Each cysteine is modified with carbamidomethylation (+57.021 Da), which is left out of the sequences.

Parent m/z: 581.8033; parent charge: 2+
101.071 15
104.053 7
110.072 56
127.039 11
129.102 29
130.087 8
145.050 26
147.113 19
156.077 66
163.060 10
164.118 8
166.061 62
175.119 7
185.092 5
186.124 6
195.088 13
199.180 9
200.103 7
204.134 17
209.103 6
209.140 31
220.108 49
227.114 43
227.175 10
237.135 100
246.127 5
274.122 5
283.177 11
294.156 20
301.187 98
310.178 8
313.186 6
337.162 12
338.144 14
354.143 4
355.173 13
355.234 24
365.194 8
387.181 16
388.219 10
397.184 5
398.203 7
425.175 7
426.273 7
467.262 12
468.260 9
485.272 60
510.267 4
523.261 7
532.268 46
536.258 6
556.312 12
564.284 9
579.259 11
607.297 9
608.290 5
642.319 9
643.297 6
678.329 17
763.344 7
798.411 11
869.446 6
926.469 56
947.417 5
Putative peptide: VHGAGNAAPSPGK
ID confidence: confident
PTMs: none
Precursor error: +2.6 ppm
Backbone bonds with an ion: 11 of 12
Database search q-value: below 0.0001
Source protein: RING-type domain-containing protein (CHLRE_16g649150v5, A0A2K3CSP6)
Protein positions: 254-266
Stretches of unproven order: G5-N6
Peak labels:
101.071 15 none
104.053 7 none
110.072 56 immonium H
127.039 11 none
129.102 29 y1-H2O
130.087 8 y1-NH3
145.050 26 none
147.113 19 y1
156.077 66 none
163.060 10 none
164.118 8 none
166.061 62 none
175.119 7 none
185.092 5 internal PS
186.124 6 y2-H2O
195.088 13 internal HG
199.180 9 none
200.103 7 none
204.134 17 y2
209.103 6 none
209.140 31 a2
220.108 49 none
227.114 43 none
227.175 10 none
237.135 100 b2
246.127 5 none
274.122 5 none
283.177 11 y3-H2O
294.156 20 b3
301.187 98 y3
310.178 8 none
313.186 6 none
337.162 12 none
338.144 14 none
354.143 4 none
355.173 13 none
355.234 24 none
365.194 8 b4
387.181 16 none
388.219 10 y4
397.184 5 none
398.203 7 none
425.175 7 none
426.273 7 none
467.262 12 y5-H2O
468.260 9 none
485.272 60 y5
510.267 4 none
523.261 7 y12-H2O++
532.268 46 y12++
536.258 6 b6
556.312 12 y6
564.284 9 none
579.259 11 none
607.297 9 b7
608.290 5 none
642.319 9 none
643.297 6 none
678.329 17 b8
763.344 7 none
798.411 11 y9
869.446 6 y10
926.469 56 y11
947.417 5 none

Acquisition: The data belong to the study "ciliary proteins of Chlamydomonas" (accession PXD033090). Source species: Chlamydomonas reinhardtii. Experimental condition: strain: 21gr (CC-1690, mt+); genotype: wild type; material: cilia. Protease used: trypsin. For these measurements the instrument was Q Exactive HF and fragmentation was done by HCD.